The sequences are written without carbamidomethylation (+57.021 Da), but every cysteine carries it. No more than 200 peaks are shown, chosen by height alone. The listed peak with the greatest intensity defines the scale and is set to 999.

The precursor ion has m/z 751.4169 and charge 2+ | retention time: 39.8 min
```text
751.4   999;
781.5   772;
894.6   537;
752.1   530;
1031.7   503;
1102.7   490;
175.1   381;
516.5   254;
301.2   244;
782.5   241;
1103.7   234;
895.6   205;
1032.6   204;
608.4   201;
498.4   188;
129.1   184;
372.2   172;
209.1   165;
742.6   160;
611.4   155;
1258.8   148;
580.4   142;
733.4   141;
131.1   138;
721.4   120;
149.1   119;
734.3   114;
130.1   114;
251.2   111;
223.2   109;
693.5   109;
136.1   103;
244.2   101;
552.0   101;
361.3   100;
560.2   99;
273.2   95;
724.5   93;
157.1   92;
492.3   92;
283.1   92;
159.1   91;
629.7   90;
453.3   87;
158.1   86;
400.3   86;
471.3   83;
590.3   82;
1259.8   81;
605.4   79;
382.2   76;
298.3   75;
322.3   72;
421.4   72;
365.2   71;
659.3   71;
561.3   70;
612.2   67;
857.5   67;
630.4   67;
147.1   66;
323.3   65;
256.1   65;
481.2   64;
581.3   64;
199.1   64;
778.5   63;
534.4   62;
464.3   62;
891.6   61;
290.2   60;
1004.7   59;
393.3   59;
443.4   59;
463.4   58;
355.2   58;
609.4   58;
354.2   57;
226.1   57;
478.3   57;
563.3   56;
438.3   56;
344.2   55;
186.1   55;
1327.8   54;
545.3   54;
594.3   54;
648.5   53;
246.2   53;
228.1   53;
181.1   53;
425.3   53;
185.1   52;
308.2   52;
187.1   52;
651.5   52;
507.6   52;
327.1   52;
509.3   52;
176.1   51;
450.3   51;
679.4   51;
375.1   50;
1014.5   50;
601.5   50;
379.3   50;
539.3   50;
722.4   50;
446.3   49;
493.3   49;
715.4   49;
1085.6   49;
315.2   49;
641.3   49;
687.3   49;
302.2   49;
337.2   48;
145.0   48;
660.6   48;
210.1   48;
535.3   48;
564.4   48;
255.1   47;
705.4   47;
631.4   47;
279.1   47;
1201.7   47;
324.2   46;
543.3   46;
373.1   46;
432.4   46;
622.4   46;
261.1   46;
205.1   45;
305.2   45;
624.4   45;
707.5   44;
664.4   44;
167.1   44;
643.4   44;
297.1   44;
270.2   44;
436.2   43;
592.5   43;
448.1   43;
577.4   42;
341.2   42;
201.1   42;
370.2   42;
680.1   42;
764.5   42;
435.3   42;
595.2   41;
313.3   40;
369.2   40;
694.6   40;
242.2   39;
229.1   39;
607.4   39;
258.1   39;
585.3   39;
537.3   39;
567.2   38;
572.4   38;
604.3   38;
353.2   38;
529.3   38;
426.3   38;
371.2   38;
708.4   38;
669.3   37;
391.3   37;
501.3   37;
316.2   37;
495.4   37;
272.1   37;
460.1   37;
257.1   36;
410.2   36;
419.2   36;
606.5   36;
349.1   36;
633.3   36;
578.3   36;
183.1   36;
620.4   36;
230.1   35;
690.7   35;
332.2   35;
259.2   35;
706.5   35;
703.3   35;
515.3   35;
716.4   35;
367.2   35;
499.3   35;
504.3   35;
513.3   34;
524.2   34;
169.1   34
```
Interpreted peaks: 145.0 (b2); 157.1 (y1-H2O); 175.1 (y1); 244.2 (b3); 272.1 (y2-H2O); 273.2 (a4); 283.1 (b4-H2O); 290.2 (y2); 301.2 (b4); 344.2 (y3-NH3); 361.3 (y3); 372.2 (a5); 382.2 (b5-H2O); 400.3 (b5); 453.3 (b6-H2O); 471.3 (b6); 481.2 (y4-NH3); 498.4 (y4); 499.3 (y4+i); 516.5 (y9^2); 552.0 (y10^2); 580.4 (a7); 590.3 (b7-H2O); 594.3 (y5-NH3); 608.4 (b7); 609.4 (b7+i); 611.4 (y5); 612.2 (y5+i); 707.5 (y6-NH3); 721.4 (b8); 722.4 (b8+i); 724.5 (y6); 742.6 (parent-H2O^2); 764.5 (y7-NH3); 778.5 (b9); 781.5 (y7); 782.5 (y7+i); 891.6 (b10); 894.6 (y8); 895.6 (y8+i); 1004.7 (b11); 1031.7 (y9); 1032.6 (y9+i); 1085.6 (y10-NH3); 1102.7 (y10); 1103.7 (y10+i); 1201.7 (y11); 1258.8 (y12); 1259.8 (y12+i); 1327.8 (b14)
Peptide: SGVGVAHLGILHADR (confidence 99%)
Mods: none | Monoisotopic mass: 1500.8161 Da | Error: +2.1 ppm | Explained intensity: 44% | Backbone bonds with an ion: 13 of 14 | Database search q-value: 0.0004 | Source protein: V-type proton ATPase proteolipid subunit (Tb10.100.0090, Q38CL8) | Neutral mass: 1500.819 Da

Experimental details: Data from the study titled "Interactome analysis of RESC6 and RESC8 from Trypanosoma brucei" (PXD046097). The material is from Trypanosoma brucei. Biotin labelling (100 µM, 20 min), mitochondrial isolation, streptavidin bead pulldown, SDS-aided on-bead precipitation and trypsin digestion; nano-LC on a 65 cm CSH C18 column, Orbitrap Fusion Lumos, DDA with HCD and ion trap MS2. Sample details: strain: procyclic form 29-13; material: mitochondrial extract; extract: streptavidin pulldown of biotinylated proteins; genotype: parental (no TurboID). Protease used: trypsin. Fragmentation: HCD; instrument: Orbitrap Fusion Lumos. Fragments were measured at unit resolution, so match them within 0.5 m/z.